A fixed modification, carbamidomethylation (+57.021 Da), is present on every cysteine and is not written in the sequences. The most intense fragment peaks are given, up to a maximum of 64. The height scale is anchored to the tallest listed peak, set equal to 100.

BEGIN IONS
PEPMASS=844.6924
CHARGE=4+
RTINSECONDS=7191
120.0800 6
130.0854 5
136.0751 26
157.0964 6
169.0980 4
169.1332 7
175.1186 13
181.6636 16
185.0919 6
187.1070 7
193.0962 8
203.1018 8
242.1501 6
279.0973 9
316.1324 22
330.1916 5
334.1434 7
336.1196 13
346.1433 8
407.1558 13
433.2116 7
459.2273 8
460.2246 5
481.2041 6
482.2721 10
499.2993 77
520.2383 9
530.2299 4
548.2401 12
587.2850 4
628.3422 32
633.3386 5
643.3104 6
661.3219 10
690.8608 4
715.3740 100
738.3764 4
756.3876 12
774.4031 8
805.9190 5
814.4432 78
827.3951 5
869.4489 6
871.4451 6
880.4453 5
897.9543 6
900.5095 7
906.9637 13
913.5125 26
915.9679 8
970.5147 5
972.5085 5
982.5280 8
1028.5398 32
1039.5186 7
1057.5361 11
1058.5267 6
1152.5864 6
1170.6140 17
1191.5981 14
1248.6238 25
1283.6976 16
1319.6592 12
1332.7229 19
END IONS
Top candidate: TTMVDILSTLTRPDAGSAIIAGYDVVSEPAGVR (confident)
PTMs: none
Formula: C146H243N39O50S
Theoretical neutral mass: 3374.7392 Da
Intensity explained: 77%
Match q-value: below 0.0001
Protein match: Doxorubicin resistance ATP-binding protein DrrA (drrA, P9WQL9)
Species: Mycobacterium tuberculosis
Measured neutral mass: 3374.740 Da
Fragment ions:
y7 715.3740
y8 814.4432
y5 499.2993
y6 628.3422
y10 1028.5398
y9 913.5125
Imm-Y 136.0751
y12 1248.6238
b3-H2O 316.1324
b12 1332.7229
y11 1191.5981
int. AGYD 407.1558
y1 175.1186
b18-H2O^2+ 906.9637
int. GYD 336.1196
y13 1319.6592
b5 548.2401
b6 661.3219
y5-NH3 482.2721
int. YD 279.0973
int. MVDI 459.2273
b2 203.1018
b7 774.4031
b18^2+ 915.9679
int. MVD 346.1433
b3 334.1434
b4 433.2116
int. VS 187.1070
b6-H2O 643.3104
b17-H2O^2+ 871.4451
b2-H2O 185.0919
int. GV 157.0964
int. IAG 242.1501
b17^2+ 880.4453
b19^2+ 972.5085
int. PA 169.0980
b5-H2O 530.2299

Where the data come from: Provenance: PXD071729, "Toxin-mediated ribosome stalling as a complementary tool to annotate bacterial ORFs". Sampled organism(s): Mycobacterium tuberculosis H37Rv. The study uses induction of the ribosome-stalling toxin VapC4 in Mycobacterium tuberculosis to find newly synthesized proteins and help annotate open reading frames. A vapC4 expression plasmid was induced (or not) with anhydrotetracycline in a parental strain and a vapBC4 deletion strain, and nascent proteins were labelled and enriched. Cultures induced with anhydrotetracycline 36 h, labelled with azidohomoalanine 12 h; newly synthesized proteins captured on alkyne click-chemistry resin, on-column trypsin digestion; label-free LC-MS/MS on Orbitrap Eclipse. For digestion, trypsin was used. Instrument for these spectra: Orbitrap Eclipse.